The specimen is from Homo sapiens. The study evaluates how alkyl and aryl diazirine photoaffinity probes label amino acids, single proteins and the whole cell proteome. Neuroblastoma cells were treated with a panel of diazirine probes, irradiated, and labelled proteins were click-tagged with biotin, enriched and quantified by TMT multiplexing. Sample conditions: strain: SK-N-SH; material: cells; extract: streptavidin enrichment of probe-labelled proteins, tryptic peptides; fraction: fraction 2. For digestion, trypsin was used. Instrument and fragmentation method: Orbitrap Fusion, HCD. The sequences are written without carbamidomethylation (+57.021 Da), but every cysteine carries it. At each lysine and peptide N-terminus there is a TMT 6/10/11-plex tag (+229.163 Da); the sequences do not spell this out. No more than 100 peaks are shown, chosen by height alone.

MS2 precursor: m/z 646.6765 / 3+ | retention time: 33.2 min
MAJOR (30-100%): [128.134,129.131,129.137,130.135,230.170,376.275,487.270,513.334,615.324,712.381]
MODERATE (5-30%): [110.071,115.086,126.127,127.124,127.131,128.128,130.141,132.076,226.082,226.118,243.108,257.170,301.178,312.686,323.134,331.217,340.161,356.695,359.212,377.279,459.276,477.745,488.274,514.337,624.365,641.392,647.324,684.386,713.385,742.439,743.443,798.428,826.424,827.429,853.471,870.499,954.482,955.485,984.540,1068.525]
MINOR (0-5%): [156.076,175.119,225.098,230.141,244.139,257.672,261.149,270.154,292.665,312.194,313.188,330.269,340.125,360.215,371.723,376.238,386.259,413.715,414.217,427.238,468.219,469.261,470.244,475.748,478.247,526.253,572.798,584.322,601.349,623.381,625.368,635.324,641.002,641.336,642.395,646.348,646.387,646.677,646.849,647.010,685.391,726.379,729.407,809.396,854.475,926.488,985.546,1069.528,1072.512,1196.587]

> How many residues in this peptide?
12 residues.

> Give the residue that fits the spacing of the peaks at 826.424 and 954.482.
It works out to 128.058, which fits glutamine (Q) (residue mass 128.059).

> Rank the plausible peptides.
* EQPQNQNQTQHK | 99%

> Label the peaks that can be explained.
110.071 H immonium | 126.127 reporter | 127.124 reporter | 127.131 reporter | 128.128 reporter | 128.134 reporter | 129.131 reporter | 129.137 reporter | 130.135 reporter | 130.141 reporter | 226.118 int. QP | 230.170 tag ion | 243.108 int. QN | 257.170 y2++ | 257.672 y2++ iso1 | 312.686 y3-NH3++ | 313.188 y3-NH3++ iso1 | 331.217 a1 | 340.161 int. PQN | 359.212 b1 | 360.215 b1 iso1 | 371.723 y4++ | 376.275 y1 | 377.279 y1 iso1 | 427.238 y5-NH3++ | 459.276 a2 | 468.219 int. QPQN | 469.261 b2-H2O | 470.244 b2-NH3 | 487.270 b2 | 488.274 b2 iso1 | 513.334 y2 | 514.337 y2 iso1 | 584.322 b3 | 623.381 y3-H2O | 624.365 y3-NH3 | 625.368 y3-NH3 iso1 | 641.002 prec-NH3+++ | 641.336 prec-NH3+++ iso1 | 641.392 y3 | 642.395 y3 iso1 | 646.677 prec+++ | 647.010 prec+++ iso1 | 684.386 a4 | 685.391 a4 iso1 | 712.381 b4 | 713.385 b4 iso1 | 726.379 y10++ | 742.439 y4 | 743.443 y4 iso1 | 798.428 a5 | 809.396 b5-NH3 | 826.424 b5 | 827.429 b5 iso1 | 853.471 y5-NH3 | 854.475 y5-NH3 iso1 | 870.499 y5 | 926.488 a6 | 954.482 b6 | 955.485 b6 iso1 | 984.540 y6 | 985.546 y6 iso1 | 1068.525 b7 | 1069.528 b7 iso1 | 1196.587 b8

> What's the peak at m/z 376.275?
The peak at m/z 376.275 comes from y1, that is, the last residue (K), charge 1+.